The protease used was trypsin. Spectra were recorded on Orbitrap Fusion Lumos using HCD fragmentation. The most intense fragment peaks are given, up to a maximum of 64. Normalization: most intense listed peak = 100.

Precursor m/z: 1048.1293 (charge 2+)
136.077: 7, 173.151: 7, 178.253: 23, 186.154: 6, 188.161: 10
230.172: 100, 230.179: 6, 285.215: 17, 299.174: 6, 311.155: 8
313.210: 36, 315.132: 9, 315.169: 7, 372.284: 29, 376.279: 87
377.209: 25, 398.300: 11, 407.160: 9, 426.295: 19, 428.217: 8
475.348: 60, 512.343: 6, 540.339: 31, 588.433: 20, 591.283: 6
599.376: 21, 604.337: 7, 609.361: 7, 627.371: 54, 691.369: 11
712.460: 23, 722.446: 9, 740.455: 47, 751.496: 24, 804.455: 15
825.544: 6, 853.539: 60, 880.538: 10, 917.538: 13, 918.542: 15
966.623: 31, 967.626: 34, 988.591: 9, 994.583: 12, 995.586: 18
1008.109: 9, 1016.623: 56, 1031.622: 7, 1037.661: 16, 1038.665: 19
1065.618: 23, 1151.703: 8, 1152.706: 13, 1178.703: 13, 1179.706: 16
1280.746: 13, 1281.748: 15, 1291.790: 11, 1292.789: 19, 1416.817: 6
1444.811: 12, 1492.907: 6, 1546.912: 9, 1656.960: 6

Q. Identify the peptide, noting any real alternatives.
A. (+229.16)-M(+15.99)INSILLANEYIVK(+229.16)
Confidence in the match: firm, 99%

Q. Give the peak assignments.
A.
| m/z | ion |
|---|---|
| 230.172 | cleaved tag |
| 376.279 | y1 |
| 475.348 | y2 |
| 853.539 | b6-CH4SO |
| 627.371 | b4-CH4SO |
| 740.455 | b5-CH4SO |
| 967.626 | b7-CH4SO M+1 |
| 540.339 | b3-CH4SO |
| 966.623 | b7-CH4SO |
| 377.209 | b1 |
| 751.496 | y4 |
| 1065.618 | y7 |
| 588.433 | y3 |
| 426.295 | b2-CH4SO |
| 1038.665 | b8-CH4SO M+1 |
| 1037.661 | b8-CH4SO |
| 1179.706 | y8 M+1 |
| 804.455 | b5 |
| 1281.748 | b10-CH4SO M+1 |
| 918.542 | b6 M+1 |
| 1178.703 | y8 |
| 917.538 | b6 |
| 1280.746 | b10-CH4SO |
| 994.583 | y6 |
| 1291.790 | y9 |
| 691.369 | b4 |
| 880.538 | y5 |
| 407.160 | internal NEY |
| 315.132 | internal ANE |
| 1151.703 | b9-CH4SO |
| 428.217 | internal LANE |
| 136.077 | immonium Y |
| 315.169 | internal INS |
| 604.337 | b3 |
| 299.174 | internal LAN |

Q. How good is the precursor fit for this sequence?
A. Since the calculated m/z is 1048.1155, the error works out to +13.2 ppm.